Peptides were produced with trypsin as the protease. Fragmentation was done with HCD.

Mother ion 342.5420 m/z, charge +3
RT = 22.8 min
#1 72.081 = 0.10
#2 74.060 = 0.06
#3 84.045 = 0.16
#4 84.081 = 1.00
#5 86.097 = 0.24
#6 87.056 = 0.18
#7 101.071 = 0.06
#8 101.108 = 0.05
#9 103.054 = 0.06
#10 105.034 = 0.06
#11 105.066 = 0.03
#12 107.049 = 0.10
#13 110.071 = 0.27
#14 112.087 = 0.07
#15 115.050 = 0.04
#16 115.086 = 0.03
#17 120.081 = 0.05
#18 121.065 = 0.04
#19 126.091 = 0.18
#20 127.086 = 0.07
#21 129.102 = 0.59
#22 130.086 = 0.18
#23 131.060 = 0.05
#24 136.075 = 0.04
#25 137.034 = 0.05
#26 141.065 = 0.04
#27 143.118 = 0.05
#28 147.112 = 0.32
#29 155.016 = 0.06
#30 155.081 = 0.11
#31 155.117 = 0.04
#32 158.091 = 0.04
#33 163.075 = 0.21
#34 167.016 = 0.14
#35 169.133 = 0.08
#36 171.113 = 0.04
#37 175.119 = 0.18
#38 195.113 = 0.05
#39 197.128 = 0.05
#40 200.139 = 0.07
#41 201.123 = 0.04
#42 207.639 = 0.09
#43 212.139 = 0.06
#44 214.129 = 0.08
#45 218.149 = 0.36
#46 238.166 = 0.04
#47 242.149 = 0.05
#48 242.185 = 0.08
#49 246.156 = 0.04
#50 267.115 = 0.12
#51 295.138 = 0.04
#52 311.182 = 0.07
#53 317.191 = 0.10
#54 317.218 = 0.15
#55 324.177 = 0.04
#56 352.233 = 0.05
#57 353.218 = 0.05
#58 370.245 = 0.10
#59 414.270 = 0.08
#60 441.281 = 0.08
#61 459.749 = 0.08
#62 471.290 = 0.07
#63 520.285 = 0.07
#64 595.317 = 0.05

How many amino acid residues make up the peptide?
10 amino acid residues.

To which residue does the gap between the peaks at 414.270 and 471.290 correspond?
Taking the difference yields 57.020, in agreement with glycine (G), residue mass 57.021.

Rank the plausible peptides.
KLQANGPVAK (0.99)

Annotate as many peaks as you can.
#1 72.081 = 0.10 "immonium V"
#2 74.060 = 0.06 "y1++"
#3 84.045 = 0.16 "immonium Q-NH3"
#4 84.081 = 1.00 "immonium K-NH3"
#5 86.097 = 0.24 "immonium L/I"
#6 87.056 = 0.18 "immonium N"
#7 101.071 = 0.06 "immonium Q"
#8 101.108 = 0.05 "a1"
#9 103.054 = 0.06 "none"
#10 105.034 = 0.06 "none"
#11 105.066 = 0.03 "none"
#12 107.049 = 0.10 "none"
#13 110.071 = 0.27 "none"
#14 112.087 = 0.07 "none"
#15 115.050 = 0.04 "none"
#16 115.086 = 0.03 "none"
#17 120.081 = 0.05 "none"
#18 121.065 = 0.04 "none"
#19 126.091 = 0.18 "none"
#20 127.086 = 0.07 "none"
#21 129.102 = 0.59 "y1-H2O"
#22 130.086 = 0.18 "y1-NH3"
#23 131.060 = 0.05 "none"
#24 136.075 = 0.04 "none"
#25 137.034 = 0.05 "none"
#26 141.065 = 0.04 "none"
#27 143.118 = 0.05 "none"
#28 147.112 = 0.32 "y1"
#29 155.016 = 0.06 "none"
#30 155.081 = 0.11 "none"
#31 155.117 = 0.04 "none"
#32 158.091 = 0.04 "none"
#33 163.075 = 0.21 "none"
#34 167.016 = 0.14 "none"
#35 169.133 = 0.08 "none"
#36 171.113 = 0.04 "none"
#37 175.119 = 0.18 "none"
#38 195.113 = 0.05 "none"
#39 197.128 = 0.05 "none"
#40 200.139 = 0.07 "y2-H2O"
#41 201.123 = 0.04 "y2-NH3"
#42 207.639 = 0.09 "y4++"
#43 212.139 = 0.06 "b4-H2O++"
#44 214.129 = 0.08 "none"
#45 218.149 = 0.36 "y2"
#46 238.166 = 0.04 "none"
#47 242.149 = 0.05 "none"
#48 242.185 = 0.08 "b2"
#49 246.156 = 0.04 "none"
#50 267.115 = 0.12 "none"
#51 295.138 = 0.04 "none"
#52 311.182 = 0.07 "none"
#53 317.191 = 0.10 "none"
#54 317.218 = 0.15 "y3"
#55 324.177 = 0.04 "none"
#56 352.233 = 0.05 "b3-H2O"
#57 353.218 = 0.05 "b3-NH3"
#58 370.245 = 0.10 "b3"
#59 414.270 = 0.08 "y4"
#60 441.281 = 0.08 "b4"
#61 459.749 = 0.08 "none"
#62 471.290 = 0.07 "y5"
#63 520.285 = 0.07 "none"
#64 595.317 = 0.05 "b6-NH3"

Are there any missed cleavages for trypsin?
Yes; the enzyme missed 1, after K1.

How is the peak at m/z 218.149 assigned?
At m/z 218.149: y2, corresponding to the last 2 residues (AK), charge 1+.

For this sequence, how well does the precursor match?
The calculated m/z is 342.5416, so the error is +1.2 ppm.